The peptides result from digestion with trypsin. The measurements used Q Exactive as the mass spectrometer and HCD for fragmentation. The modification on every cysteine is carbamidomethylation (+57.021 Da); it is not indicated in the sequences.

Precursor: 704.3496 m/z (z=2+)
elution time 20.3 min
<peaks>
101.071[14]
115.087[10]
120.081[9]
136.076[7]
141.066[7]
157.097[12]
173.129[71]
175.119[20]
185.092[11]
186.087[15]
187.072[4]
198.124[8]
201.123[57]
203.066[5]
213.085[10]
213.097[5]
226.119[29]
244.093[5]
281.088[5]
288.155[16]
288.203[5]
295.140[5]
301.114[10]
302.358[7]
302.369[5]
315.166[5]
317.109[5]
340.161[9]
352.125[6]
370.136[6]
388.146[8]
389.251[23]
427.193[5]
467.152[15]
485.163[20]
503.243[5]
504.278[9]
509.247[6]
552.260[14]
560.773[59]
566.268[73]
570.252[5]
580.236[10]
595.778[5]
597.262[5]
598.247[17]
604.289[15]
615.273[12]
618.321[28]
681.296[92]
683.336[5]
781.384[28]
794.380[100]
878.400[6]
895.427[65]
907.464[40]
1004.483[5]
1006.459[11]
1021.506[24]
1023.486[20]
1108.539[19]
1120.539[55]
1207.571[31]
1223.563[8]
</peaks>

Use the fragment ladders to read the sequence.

Precursor m/z 704.3496 at 2+ works out to 1406.685 Da neutral mass.

y series read C-terminus first; origin at water plus a proton (19.018):
y1 175.119: +156.101 = R
y2 288.203: +113.084 = L/I
y3 389.251: +101.048 = T
y4 504.278: +115.027 = D
y5 618.321: +114.043 = N
y6 781.384: +163.063 = Y
y7 895.427: +114.043 = N
y8 1023.486: +128.059 = Q
y9 1120.539: +97.053 = P
y10 1207.571: +87.032 = S
Subtracting the last y ion from MH+: 200.12 = tentatively L/I + S, or T + V, order unknown

The b ladder begins at 1.007 (a proton) and is read from the N-terminus:
b2 201.123: +200.116 = tentatively L/I + S, or T + V, order unknown
b3 288.155: +87.032 = S

Together the steps give (200.116 Da)SPQNYNDTLR, with each open stretch written as its mass. I and L are not distinguished.

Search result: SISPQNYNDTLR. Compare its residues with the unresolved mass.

Gap 200.116 -> SI (200.116)
Whole peptide: calculated 1406.679 Da, measured 1406.685.

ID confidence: confident
Fragment ions:
a2	173.129
y7	895.427
y9^2+	560.773
b2	201.123
y9	1120.539
y10	1207.571
internal PQ	226.119
y5	618.321
y6	781.384
y3	389.251
y1	175.119
y8	1023.486
b3	288.155
y10^2+	604.289
Imm-Q	101.071
y9-NH3^2+	552.260
internal SP-CO	157.097
y8-NH3	1006.459
internal SP	185.092
y4	504.278
internal PQN	340.161
internal PQ-CO	198.124
Imm-Y	136.076
y7-NH3	878.400
y10-NH3^2+	595.778
y2	288.203
internal SPQN	427.193
y8-H2O^2+	503.243